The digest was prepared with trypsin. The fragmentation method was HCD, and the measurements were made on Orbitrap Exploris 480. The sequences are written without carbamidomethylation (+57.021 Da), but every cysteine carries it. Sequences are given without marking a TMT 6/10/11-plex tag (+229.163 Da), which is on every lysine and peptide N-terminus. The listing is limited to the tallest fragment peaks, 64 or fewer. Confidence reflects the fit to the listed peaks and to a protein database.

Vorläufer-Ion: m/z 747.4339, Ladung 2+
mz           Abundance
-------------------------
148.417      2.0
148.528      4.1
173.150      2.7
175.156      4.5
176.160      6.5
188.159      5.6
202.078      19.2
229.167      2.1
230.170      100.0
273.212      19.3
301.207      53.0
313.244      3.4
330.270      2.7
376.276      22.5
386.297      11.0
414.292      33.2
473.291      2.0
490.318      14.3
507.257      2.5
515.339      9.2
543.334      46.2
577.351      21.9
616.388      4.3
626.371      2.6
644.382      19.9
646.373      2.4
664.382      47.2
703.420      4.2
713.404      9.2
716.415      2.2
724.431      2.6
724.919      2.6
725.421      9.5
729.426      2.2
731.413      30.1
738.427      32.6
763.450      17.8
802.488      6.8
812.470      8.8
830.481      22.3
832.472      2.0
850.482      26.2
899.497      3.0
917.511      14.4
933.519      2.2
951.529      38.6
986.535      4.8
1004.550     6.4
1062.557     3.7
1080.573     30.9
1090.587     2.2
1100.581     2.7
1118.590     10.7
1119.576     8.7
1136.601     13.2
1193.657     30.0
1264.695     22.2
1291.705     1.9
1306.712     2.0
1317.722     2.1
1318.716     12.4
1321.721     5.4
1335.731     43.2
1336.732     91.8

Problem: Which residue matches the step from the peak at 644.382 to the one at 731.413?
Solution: The interval measures 87.031 and matches serine (S), residue mass 87.032.

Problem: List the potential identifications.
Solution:
* ALETSVSSNK (0.99)

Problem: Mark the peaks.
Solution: cleaved tag at 230.170, b1 at 301.207, y4 at 664.382, b3 at 543.334, y7 at 951.529, b2 at 414.292, precursor-H2O(2+) at 738.427, y8 at 1080.573, b5 at 731.413, y9 at 1193.657, y6 at 850.482, y1 at 376.276, b6 at 830.481, y3 at 577.351, b4 at 644.382, a1 at 273.212, y5 at 763.450, b7 at 917.511, y2 at 490.318, a2 at 386.297, b9 at 1118.590, b5-H2O at 713.404, a3 at 515.339, b6-H2O at 812.470, a6 at 802.488, b8 at 1004.550, b8-H2O at 986.535, a4 at 616.388, a5 at 703.420, y8-H2O at 1062.557, b7-H2O at 899.497, b9-H2O at 1100.581, b4-H2O at 626.371, y4-H2O at 646.373, a9 at 1090.587, y7-H2O at 933.519, y6-H2O at 832.472, y2-NH3 at 473.291